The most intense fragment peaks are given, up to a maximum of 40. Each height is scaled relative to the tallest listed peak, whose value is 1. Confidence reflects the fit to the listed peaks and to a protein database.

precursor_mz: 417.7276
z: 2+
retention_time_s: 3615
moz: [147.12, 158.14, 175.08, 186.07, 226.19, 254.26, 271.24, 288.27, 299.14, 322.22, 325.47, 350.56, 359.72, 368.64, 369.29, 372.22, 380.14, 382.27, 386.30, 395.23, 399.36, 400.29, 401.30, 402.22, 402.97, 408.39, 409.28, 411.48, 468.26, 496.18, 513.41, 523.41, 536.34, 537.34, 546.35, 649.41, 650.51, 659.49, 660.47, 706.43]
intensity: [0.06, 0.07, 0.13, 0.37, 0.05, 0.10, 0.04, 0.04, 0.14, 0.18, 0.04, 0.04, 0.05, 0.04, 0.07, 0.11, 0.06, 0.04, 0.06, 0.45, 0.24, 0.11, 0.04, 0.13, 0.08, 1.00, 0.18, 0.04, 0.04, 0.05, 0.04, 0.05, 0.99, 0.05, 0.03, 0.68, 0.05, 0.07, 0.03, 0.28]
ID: (cam)-AGIDVFR
ID confidence: low
What each peak is:
y(1): 175.08
b(2): 186.07
a(3): 271.24
b(3): 299.14
y(2): 322.22
precursor-H2O++: 408.39
b(5): 513.41
y(4): 536.34
y(4) iso1: 537.34
y(5): 649.41
y(5) iso1: 650.51
y(6): 706.43

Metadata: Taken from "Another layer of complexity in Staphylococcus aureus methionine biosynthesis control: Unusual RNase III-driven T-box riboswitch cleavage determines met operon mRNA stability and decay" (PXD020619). Material from Staphylococcus aureus subsp. aureus str. Newman was analysed. Recorded for this sample: strain: Newman; material: cells; medium: chemically defined medium without methionine; treatment: methionine addition after methionine deprivation; dose: 10 mM methionine; time: 240 min after methionine addition; method: Orbitrap Elite, label-free. The peptides result from digestion with trypsin. Fragmentation | CID. Fragment tolerance: 0.5 m/z.